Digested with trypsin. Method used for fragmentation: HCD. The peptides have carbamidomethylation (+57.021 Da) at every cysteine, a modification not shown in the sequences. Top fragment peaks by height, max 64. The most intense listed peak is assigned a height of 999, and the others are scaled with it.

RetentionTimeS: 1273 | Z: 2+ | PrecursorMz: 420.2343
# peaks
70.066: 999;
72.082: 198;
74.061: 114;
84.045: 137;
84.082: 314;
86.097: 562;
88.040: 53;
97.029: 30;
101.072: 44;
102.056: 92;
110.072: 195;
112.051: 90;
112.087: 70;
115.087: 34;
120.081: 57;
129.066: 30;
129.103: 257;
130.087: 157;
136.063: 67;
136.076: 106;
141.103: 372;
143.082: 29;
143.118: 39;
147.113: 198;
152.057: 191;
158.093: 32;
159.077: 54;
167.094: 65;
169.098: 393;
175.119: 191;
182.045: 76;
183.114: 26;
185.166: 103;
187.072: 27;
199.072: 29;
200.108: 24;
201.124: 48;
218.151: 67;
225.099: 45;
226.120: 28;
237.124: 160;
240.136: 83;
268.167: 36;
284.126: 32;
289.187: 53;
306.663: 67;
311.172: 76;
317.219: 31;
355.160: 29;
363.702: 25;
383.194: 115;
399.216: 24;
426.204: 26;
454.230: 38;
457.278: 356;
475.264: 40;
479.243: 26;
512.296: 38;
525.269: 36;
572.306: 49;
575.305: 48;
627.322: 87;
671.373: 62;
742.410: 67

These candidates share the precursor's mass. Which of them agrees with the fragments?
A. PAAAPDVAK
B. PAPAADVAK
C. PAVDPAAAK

The answer is C, PAVDPAAAK.

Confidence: near certain, 99%
Peaks accounted for: {"70.066": "Imm-P", "72.082": "Imm-V", "84.082": "Imm-K-NH3", "88.040": "Imm-D", "115.087": "AA-CO internal", "129.103": "y1-H2O", "130.087": "y1-NH3", "141.103": "a2", "143.082": "AA internal", "147.113": "y1", "169.098": "b2", "201.124": "y2-NH3", "218.151": "y2", "240.136": "PAA internal", "268.167": "b3", "284.126": "DPA internal", "289.187": "y3", "311.172": "PAAA internal", "355.160": "DPAA internal", "383.194": "b4", "457.278": "y5", "572.306": "y6", "671.373": "y7", "742.410": "y8"}